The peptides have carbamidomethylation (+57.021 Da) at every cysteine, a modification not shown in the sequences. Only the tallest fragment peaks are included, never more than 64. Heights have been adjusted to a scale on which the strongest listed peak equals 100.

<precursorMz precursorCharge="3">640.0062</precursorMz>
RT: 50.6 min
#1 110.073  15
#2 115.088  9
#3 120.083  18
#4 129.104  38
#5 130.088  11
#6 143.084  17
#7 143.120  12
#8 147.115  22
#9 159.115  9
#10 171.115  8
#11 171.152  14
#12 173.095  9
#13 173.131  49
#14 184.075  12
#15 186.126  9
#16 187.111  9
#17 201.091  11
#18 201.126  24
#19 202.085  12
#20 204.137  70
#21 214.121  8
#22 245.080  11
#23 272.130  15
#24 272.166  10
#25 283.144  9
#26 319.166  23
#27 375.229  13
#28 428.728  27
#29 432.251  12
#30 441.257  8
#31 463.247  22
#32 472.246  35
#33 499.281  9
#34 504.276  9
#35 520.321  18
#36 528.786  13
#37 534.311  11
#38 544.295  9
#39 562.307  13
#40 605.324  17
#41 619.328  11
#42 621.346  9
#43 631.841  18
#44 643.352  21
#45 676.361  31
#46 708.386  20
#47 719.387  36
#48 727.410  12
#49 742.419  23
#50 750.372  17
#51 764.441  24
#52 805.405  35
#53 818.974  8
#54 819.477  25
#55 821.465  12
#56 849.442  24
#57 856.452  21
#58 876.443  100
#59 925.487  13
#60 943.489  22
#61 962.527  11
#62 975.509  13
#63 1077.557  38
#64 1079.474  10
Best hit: ANKTDLVNSVAEATELS(fo)K - 85% / something else - 15%
Modified residues: formylation on S17
Formula: C80H136N22O32
Mass error: +14.4 ppm
Cleavages seen: 11 of 17
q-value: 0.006
Taxon: Brochothrix thermosphacta
Observed mass: 1916.997 Da
Ion assignments:
y1+: 147.115
y3+: 375.229
y4+: 504.276
y5+: 605.324
y6+: 676.361
y7+: 805.405
y8+: 876.443
y9+: 975.509
b6+: 643.352
b7+: 742.419
b8+: 856.452
b8++: 428.728
b9+: 943.489
b9++: 472.246
y1-H2O+: 129.104
y1-NH3+: 130.088
b9-H2O+: 925.487
b9-H2O++: 463.247
int(AEA): 272.130

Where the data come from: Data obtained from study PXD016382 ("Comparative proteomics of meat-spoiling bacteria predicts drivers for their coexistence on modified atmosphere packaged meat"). Experimental condition: material: bacterial cells; medium: meat simulation medium; time: exponential growth phase. enzyme=trypsin. Mass spectrometer: Q Exactive HF-X. Fragmentation method: HCD.